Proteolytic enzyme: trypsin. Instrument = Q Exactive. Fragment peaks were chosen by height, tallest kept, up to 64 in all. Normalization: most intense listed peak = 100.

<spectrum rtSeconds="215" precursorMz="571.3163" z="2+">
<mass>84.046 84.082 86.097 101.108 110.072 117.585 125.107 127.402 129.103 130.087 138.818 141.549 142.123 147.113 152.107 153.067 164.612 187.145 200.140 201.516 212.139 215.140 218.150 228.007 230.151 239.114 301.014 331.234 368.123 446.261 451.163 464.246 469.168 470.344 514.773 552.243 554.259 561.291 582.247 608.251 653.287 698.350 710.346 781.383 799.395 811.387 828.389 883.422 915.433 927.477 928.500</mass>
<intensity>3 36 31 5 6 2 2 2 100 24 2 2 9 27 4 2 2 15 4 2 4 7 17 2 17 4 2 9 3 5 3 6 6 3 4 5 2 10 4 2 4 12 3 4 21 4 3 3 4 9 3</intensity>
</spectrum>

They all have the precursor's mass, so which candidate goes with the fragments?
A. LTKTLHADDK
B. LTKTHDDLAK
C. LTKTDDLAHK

B

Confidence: 0.99
Matched peaks: y1-H2O at 129.103, immonium K-NH3 at 84.082, immonium L/I at 86.097, y1 at 147.113, y1-NH3 at 130.087, y7 at 799.395, int(TK) at 230.151, y2 at 218.150, a2 at 187.145, y6 at 698.350, y5 at 561.291, y3 at 331.234, b2 at 215.140, immonium H at 110.072, y8++ at 464.246, int(THDD) at 469.168, y4 at 446.261, immonium K at 101.108, int(TH) at 239.114, b7 at 811.387, int(TK-H2O) at 212.139, y7-H2O at 781.383, y9++ at 514.773, y2-H2O at 200.140, int(HDD) at 368.123